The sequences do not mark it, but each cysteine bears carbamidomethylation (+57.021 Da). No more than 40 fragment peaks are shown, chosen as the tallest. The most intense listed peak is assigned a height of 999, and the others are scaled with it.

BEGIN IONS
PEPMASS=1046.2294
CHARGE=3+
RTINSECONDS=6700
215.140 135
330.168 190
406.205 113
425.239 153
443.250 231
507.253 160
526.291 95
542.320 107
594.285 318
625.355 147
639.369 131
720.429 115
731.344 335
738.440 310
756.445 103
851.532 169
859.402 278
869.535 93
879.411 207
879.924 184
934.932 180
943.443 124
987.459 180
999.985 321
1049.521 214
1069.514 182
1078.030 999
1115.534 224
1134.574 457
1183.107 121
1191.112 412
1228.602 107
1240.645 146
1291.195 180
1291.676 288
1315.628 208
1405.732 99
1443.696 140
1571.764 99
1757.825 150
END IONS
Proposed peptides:
1) LTLDLTVLLGVLQGQ[Deamidated]QQSLQQGAHSTGSSR (likely, 80%)
2) LTLDLTVLLGVLQGQQ[Deamidated]QSLQQGAHSTGSSR (long shot, 15%)
These differ only in where the modification sits.
Organism: Homo sapiens; Neutral mass: 3135.666 Da
Annotation (top candidate): b2 215.140, int(TLD) 330.168, y4 406.205, b4-H2O 425.239, b4 443.250, y5 507.253, y6 594.285, b6-H2O 639.369, y7 731.344, b7-H2O 738.440, b7 756.445, b8-H2O 851.532, y9 859.402, b8 869.535, y17^2 879.411, y18-NH3^2 934.932, y18^2 943.443, y10 987.459, y19^2 999.985, y20^2 1049.521, y21-NH3^2 1069.514, y21^2 1078.030, y22^2 1134.574, y23^2 1191.112, y12 1228.602, y24^2 1240.645, y13 1315.628, y14 1443.696, y15 1571.764, y17 1757.825

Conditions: Species of origin: Homo sapiens. Cleaved with trypsin. Note that fragmentation was by HCD.